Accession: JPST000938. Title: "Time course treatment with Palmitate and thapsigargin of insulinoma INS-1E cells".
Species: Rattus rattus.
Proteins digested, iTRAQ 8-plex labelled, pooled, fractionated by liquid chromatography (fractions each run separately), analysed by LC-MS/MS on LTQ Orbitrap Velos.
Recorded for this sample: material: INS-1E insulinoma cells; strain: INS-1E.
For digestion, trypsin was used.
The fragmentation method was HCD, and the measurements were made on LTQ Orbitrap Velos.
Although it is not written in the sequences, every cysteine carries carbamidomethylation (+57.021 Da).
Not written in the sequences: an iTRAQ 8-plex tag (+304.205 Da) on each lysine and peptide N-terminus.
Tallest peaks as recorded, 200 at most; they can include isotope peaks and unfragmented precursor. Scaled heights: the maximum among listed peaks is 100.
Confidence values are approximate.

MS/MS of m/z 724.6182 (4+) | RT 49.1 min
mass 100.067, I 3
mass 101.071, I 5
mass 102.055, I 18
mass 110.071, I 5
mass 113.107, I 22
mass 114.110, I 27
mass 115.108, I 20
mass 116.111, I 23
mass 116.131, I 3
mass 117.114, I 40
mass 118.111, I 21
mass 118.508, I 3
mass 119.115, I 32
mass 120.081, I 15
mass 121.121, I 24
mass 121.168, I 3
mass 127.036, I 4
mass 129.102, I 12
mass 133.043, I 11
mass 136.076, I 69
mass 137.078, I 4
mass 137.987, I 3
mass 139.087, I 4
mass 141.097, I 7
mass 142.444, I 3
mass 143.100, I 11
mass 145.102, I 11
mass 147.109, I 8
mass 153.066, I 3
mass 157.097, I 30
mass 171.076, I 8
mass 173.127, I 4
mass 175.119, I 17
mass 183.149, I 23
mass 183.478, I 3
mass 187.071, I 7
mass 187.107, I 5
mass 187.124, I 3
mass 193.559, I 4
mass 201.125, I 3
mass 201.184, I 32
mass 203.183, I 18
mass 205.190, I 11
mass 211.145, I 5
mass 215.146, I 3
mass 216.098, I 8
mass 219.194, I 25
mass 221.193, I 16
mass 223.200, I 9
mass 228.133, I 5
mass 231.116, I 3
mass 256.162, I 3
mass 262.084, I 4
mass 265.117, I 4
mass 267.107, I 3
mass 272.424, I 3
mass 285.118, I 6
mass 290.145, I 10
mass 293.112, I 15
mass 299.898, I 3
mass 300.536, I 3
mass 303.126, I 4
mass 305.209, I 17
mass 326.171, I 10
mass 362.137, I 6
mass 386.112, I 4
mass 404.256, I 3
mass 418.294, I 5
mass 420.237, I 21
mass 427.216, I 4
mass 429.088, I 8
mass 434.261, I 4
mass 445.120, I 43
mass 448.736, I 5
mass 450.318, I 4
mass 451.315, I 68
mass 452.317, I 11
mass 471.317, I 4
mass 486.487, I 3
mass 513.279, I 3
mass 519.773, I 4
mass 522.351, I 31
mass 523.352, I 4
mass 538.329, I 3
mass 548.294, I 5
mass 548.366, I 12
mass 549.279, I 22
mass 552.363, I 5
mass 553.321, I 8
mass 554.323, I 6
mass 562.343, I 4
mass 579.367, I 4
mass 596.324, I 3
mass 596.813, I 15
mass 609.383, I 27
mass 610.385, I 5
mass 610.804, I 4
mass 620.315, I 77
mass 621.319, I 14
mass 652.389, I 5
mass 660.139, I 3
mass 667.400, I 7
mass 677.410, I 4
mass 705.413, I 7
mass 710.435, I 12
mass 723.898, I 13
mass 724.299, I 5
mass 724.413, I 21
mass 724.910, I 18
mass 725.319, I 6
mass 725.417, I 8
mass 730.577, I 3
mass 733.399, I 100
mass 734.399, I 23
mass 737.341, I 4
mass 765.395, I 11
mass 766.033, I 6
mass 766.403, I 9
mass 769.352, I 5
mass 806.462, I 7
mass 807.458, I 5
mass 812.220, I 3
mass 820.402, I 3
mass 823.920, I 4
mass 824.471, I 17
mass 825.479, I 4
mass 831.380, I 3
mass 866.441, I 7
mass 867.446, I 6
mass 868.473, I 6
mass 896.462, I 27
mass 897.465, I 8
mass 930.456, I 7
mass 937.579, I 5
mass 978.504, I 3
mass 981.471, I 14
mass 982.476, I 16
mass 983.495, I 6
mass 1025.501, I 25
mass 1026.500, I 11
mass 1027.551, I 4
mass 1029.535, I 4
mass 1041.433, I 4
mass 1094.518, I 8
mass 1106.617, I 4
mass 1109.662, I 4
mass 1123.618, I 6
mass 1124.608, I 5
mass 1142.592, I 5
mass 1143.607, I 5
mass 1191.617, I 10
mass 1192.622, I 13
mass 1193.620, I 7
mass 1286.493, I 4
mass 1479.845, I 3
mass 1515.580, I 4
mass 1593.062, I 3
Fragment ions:
- y1, 451.315
- y2, 522.351
- y3, 609.383
- y4, 710.435
- y5, 824.471
- y8, 1123.618
- b1, 420.237
- b2, 549.279
- b3, 620.315
- b4, 733.399
- b5, 896.462
- b6, 1025.501
- y5-18, 806.462
- a4, 705.413
- a5, 868.473
- SL-28 internal, 173.127
- GE internal, 187.071
- SL internal, 201.125
- TN internal, 216.098
- IN internal, 228.133
- CT internal, 262.084
- YE-28 internal, 265.117
- TNS-18 internal, 285.118
- YE internal, 293.112
- TNS internal, 303.126
- imm E, 102.055
- imm C(cam), 133.043
- imm Y, 136.076
- intact tag, 305.209
- tag reporter, 113.107
- tag reporter, 114.110
- tag reporter, 115.108
- tag reporter, 116.111
- tag reporter, 117.114
- tag reporter, 118.111
- tag reporter, 119.115
- tag reporter, 121.121
- imm Y isotope, 137.078
- y1 isotope, 452.317
- y2 isotope, 523.352
- y3 isotope, 610.385
- b3 isotope, 621.319
- b4 isotope, 734.399
- y5-18 isotope, 807.458
- y5 isotope, 825.479
- b5 isotope, 897.465
- b6 isotope, 1026.500
- y8 isotope, 1124.608
Putative IDs:
- DEAIYECTATNSLGEINTSAK [99%]
Elemental formula: C108[13C]14H199N31[15N]2O45S
Matched intensity: 54%
Cleavages seen: 12 of 20
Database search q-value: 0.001
Source protein: Receptor-type tyrosine-protein phosphatase F (Ptprf, Q64604)
Observed mass: 2894.444 Da
Order not fixed by the main ion series: C7-L13, G14-I16